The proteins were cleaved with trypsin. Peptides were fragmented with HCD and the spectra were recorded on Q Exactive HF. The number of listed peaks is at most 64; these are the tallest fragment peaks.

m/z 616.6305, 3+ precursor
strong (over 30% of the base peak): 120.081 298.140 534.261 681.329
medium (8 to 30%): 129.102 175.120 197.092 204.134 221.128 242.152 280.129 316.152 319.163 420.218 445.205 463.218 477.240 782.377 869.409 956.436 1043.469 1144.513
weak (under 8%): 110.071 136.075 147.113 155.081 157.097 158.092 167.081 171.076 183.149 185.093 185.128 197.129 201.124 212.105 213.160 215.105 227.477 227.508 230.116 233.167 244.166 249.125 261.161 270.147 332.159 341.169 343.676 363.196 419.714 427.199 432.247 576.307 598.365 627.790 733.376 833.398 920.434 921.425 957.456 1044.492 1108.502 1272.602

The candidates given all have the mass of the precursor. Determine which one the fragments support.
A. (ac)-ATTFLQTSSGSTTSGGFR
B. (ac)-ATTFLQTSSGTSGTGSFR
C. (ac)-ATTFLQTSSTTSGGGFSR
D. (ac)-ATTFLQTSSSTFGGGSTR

Selected: D, (ac)-ATTFLQTSSSTFGGGSTR. Matching the b and y ions to the spectrum gives 10 for A, 10 for B, 10 for C and 17 for D.

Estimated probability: 0.99
Matched peaks: {"175.120": "y1", "363.196": "y3", "420.218": "y4", "477.240": "y5", "534.261": "y6", "681.329": "y7", "341.169": "y7^2+", "782.377": "y8", "869.409": "y9", "956.436": "y10", "1043.469": "y11", "1144.513": "y12", "1272.602": "y13", "215.105": "b2", "316.152": "b3", "463.218": "b4", "576.307": "b5", "158.092": "y1-NH3", "230.116": "y5-H2O^2+", "332.159": "y7-H2O^2+", "627.790": "y13-H2O^2+", "197.092": "b2-H2O", "298.140": "b3-H2O", "445.205": "b4-H2O", "261.161": "internal-FL", "120.081": "immonium F"}